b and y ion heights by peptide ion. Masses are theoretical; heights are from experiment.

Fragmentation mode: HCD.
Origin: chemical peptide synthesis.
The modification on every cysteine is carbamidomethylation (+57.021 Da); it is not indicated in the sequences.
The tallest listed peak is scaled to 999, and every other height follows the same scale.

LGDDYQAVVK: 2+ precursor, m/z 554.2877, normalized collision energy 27
1) 147.113 | 140 "y1"
2) 171.113 | 290 "b2"
3) 246.181 | 160 "y2"
4) 286.140 | 140 "b3"
5) 345.250 | 70 "y3"
6) 401.167 | 120 "b4"
7) 416.287 | 120 "y4"
8) 469.235 | 20 "y8²⁺"
9) 497.746 | 10 "y9²⁺"
10) 544.345 | 160 "y5"
11) 564.230 | 30 "b5"
12) 692.289 | 40 "b6"
13) 707.409 | 230 "y6"
14) 763.326 | 20 "b7"
15) 822.436 | 230 "y7"
16) 862.394 | 40 "b8"
17) 937.463 | 470 "y8"
18) 961.463 | 30 "b9"
19) 994.484 | 999 "y9"

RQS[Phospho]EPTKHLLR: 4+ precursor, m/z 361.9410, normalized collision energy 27
1) 175.119 | 130 "y1"
2) 201.147 | 40 "y3²⁺"
3) 269.677 | 170 "y4²⁺"
4) 285.167 | 999 "b2"
5) 288.203 | 270 "y2"
6) 288.852 | 320 "y7³⁺"
7) 333.724 | 80 "y5²⁺"
8) 384.248 | 250 "y6²⁺"
9) 401.287 | 320 "y3"
10) 432.774 | 869 "y7²⁺"
11) 454.205 | 20 "b7²⁺"
12) 538.346 | 500 "y4"
13) 666.441 | 180 "y5"
14) 767.489 | 150 "y6"

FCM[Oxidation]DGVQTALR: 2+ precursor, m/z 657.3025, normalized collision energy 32
1) 175.119 | 270 "y1"
2) 288.203 | 150 "y2"
3) 308.106 | 599 "b2"
4) 359.240 | 230 "y3"
5) 455.142 | 60 "b3"
6) 460.288 | 430 "y4"
7) 503.753 | 50 "y9²⁺"
8) 570.169 | 90 "b4"
9) 583.768 | 370 "y10²⁺"
10) 588.346 | 779 "y5"
11) 627.190 | 40 "b5"
12) 687.415 | 220 "y6"
13) 726.259 | 30 "b6"
14) 744.436 | 869 "y7"
15) 859.463 | 999 "y8"
16) 1006.499 | 679 "y9"
17) 1166.529 | 40 "y10"

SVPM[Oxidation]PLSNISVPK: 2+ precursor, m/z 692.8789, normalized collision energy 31
1) 147.113 | 20 "y1"
2) 187.108 | 40 "b2"
3) 244.166 | 480 "y2"
4) 343.234 | 20 "y3"
5) 430.266 | 30 "y4"
6) 477.785 | 80 "y9²⁺"
7) 551.302 | 80 "y10²⁺"
8) 599.829 | 999 "y11²⁺"
9) 657.393 | 10 "y6"
10) 744.425 | 50 "y7"
11) 857.509 | 20 "y8"
12) 954.562 | 729 "y9"
13) 1101.597 | 20 "y10"
14) 1198.650 | 40 "y11"